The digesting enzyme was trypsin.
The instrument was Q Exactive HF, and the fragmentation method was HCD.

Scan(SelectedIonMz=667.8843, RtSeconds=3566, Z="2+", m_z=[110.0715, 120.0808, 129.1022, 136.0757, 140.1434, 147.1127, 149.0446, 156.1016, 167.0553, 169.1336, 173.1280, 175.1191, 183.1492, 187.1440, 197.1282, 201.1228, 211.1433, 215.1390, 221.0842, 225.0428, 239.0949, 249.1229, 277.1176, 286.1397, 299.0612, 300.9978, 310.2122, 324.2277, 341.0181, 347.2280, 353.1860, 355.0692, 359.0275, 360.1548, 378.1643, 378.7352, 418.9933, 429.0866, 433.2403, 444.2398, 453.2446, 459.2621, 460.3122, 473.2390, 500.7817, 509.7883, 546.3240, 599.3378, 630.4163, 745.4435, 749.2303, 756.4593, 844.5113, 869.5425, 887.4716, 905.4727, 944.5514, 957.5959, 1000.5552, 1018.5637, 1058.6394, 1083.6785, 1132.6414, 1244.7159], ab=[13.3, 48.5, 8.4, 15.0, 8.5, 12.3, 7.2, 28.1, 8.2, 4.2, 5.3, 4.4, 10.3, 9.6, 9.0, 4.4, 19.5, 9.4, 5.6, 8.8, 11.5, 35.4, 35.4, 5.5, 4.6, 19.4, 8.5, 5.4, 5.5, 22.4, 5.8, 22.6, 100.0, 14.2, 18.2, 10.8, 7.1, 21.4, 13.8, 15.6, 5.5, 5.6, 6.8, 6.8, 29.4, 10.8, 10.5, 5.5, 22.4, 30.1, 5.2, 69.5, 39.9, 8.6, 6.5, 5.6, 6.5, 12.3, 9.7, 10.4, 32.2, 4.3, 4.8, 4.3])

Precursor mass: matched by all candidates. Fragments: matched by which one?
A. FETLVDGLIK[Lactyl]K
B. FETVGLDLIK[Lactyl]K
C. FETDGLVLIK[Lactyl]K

A (FETLVDGLIK[Lactyl]K). Matched ions (b and y): 10 for A, 7 for B and 7 for C.

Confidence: 90%
Fragment annotation:
120.0808  immonium F
129.1022  y1-18
147.1127  y1
249.1229  a2
277.1176  b2
286.1397  internal-DGL
347.2280  y2
360.1548  b3-18
378.1643  b3
460.3122  y3
473.2390  b4-18
630.4163  y5
745.4435  y6
844.5113  y7
957.5959  y8
1058.6394  y9